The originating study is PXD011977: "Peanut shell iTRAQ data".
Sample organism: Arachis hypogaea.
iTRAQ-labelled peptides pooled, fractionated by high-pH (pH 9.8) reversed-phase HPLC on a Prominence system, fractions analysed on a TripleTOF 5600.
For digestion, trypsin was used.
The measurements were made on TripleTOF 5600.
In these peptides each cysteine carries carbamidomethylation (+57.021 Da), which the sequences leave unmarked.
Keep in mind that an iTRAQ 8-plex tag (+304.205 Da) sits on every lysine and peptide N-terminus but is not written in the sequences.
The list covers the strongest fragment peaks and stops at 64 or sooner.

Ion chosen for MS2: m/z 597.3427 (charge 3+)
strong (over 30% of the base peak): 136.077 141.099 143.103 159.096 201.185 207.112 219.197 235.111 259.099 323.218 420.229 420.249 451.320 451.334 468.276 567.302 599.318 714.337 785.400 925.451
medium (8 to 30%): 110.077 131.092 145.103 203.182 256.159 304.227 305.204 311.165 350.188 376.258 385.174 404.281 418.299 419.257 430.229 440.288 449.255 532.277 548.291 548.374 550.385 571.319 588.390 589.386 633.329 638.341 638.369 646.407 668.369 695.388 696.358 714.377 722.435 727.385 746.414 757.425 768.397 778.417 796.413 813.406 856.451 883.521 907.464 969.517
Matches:
#1 YMWAIVDGVK [99%]
Mods: only the fixed ones; Explained intensity: 22%; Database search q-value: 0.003; From protein: DNA topoisomerase I (Ahy_B03g067547, A0A445A7E6); Position in protein: 545-554; Taxon: Arachis hypogaea; Observed mass: 1789.006 Da
Peak labels: 451.320 is y1; 550.385 is y2; 722.435 is y4; 468.276 is b1; 599.318 is b2; 785.400 is b3; 969.517 is b5; 571.319 is a2; 136.077 is imm Y